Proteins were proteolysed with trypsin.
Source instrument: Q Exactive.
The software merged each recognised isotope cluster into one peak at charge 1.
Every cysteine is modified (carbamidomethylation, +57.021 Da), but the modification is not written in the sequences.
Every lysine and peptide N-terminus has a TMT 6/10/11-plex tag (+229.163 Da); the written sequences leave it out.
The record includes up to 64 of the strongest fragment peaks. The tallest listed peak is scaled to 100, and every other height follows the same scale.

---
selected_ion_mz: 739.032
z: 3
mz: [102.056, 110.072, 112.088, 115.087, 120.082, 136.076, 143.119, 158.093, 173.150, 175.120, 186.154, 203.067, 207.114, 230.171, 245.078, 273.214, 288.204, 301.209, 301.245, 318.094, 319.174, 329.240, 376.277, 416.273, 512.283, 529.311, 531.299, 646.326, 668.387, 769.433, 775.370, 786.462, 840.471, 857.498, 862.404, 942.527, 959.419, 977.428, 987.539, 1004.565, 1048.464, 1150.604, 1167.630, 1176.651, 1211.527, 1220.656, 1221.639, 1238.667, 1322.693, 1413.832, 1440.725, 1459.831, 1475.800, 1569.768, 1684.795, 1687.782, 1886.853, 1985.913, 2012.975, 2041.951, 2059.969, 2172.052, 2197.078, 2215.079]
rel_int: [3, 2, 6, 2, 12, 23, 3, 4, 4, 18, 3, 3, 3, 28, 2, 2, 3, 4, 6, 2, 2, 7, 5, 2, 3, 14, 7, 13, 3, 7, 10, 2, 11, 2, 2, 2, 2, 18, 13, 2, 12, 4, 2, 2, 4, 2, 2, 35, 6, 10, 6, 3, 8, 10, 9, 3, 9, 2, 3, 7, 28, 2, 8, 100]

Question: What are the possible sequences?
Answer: VSDDESDAYFATRPLGSR
Match confidence: near certain
Runners-up: none found

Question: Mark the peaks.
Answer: 2215.079 prec, 1238.667 y11, 230.171 tag ion, 136.076 immonium Y, 175.120 y1, 977.428 b7, 529.311 y5, 646.326 b4, 987.539 y9-NH3, 120.082 immonium F, 1048.464 b8, 840.471 y8-NH3, 1569.768 y14, 775.370 b5, 1886.853 y17, 1684.795 y15, 531.299 b3, 329.240 b1, 769.433 y7-NH3, 301.245 a1, 1440.725 y13, 112.088 immonium R-NH3, 1150.604 y10-NH3, 158.093 y1-NH3, 1211.527 b9, 512.283 y5-NH3, 102.056 immonium E, 668.387 y6-NH3, 203.067 internal SD, 1004.565 y9, 959.419 b7-H2O, 1221.639 y11-NH3, 1220.656 y11-H2O, 245.078 internal DE, 862.404 b6, 318.094 internal SDD, 416.273 b2, 1167.630 y10, 857.498 y8, 319.174 y3, 786.462 y7